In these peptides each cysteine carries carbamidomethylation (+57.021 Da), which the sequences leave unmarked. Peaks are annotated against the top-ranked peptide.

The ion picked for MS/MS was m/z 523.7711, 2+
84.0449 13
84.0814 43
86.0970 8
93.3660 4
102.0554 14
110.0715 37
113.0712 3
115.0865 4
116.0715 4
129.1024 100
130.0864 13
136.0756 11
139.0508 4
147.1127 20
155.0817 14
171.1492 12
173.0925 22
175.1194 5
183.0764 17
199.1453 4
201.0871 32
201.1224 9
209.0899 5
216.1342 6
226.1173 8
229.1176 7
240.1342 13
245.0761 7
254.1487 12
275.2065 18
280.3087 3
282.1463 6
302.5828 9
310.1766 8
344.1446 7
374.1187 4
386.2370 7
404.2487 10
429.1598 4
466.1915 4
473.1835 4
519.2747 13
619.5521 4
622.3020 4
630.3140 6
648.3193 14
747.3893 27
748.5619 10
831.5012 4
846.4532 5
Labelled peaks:
| m/z | ion |
|---|---|
| 147.1127 | y1 |
| 275.2065 | y2 |
| 404.2487 | y3 |
| 519.2747 | y4 |
| 648.3193 | y5 |
| 747.3893 | y6 |
| 846.4532 | y7 |
| 201.0871 | b2 |
| 129.1024 | y1-H2O |
| 130.0864 | y1-NH3 |
| 386.2370 | y3-H2O |
| 630.3140 | y5-H2O |
| 183.0764 | b2-H2O |
| 282.1463 | b3-H2O |
| 102.0554 | a1 |
| 173.0925 | a2 |
| 344.1446 | VED internal |
| 374.1187 | EDE internal |
| 473.1835 | VEDE internal |
| 84.0449 | imm. E-H2O |
| 84.0814 | imm. K-NH3 |
Peptide: EAVVEDEKK
P(correct): 99%
Modified residues: none; Elemental formula: C44H75N11O18; Theoretical neutral mass: 1045.5292 Da; Mass error: -1.4 ppm; Backbone bonds with an ion: 7 of 8; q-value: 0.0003; Organism: Plasmodium falciparum; Measured neutral mass: 1045.528 Da; Residues whose order the peaks leave open: E1-A2

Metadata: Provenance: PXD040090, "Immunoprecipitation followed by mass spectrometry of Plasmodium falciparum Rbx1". organism=Plasmodium falciparum 3D7. Sample details: genotype: episomal PfRbx1-myc expression; treatment: Myc-Trap immunoprecipitation; extract: anti-Myc immunoprecipitate eluate. Digestion: trypsin. The peptide ions were fragmented by HCD; the mass spectrometer was Q Exactive HF.